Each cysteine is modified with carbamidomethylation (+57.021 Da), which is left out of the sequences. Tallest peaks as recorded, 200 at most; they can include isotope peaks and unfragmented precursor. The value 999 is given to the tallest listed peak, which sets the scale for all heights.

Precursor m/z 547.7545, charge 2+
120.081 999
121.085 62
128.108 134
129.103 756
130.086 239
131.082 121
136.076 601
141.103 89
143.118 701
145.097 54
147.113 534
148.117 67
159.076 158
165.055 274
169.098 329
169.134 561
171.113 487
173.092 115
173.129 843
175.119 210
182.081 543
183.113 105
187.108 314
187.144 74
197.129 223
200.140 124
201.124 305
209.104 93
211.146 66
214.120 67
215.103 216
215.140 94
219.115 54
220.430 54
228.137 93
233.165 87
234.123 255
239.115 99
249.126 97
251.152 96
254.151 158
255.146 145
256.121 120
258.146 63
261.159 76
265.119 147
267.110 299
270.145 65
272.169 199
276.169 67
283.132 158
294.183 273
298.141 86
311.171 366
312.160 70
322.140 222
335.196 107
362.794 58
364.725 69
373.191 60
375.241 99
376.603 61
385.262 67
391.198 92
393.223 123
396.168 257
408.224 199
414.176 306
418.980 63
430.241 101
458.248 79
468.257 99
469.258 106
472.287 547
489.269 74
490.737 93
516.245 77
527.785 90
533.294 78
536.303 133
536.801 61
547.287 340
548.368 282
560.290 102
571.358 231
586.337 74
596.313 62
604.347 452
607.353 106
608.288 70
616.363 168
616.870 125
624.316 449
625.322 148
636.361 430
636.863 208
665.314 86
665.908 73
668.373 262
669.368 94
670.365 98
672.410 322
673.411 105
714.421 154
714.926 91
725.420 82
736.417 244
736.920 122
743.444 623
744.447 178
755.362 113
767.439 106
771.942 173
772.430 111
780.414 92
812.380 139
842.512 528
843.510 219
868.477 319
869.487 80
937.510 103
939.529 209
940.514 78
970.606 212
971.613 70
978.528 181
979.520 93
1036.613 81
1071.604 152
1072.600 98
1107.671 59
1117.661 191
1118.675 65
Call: HEFPLMGTY 0.99
Calculated mass: 1093.4903 Da | Matched intensity: 18% | Backbone bonds with an ion: 7 of 8 | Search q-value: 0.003 | Residues the ladder does not order: H1-E2
Peak annotations:
182.081 → y(1) +Y
283.132 → y(2) +T
267.110 → b(2) +HE
414.176 → b(3) +F
256.121 → b(4)++ +P
624.316 → b(5) +L
755.362 → b(6) +M
812.380 → b(7) +G
265.119 → y(2)-H2O
322.140 → y(3)-H2O
396.168 → b(3)-H2O
239.115 → a(2)
120.081 → F immonium
136.076 → Y immonium
121.085 → F immonium isotope
625.322 → b(5) isotope

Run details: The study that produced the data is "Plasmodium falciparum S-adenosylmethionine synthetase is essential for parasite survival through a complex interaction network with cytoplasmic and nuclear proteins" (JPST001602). The proteins were cleaved with trypsin. Fragmentation: HCD.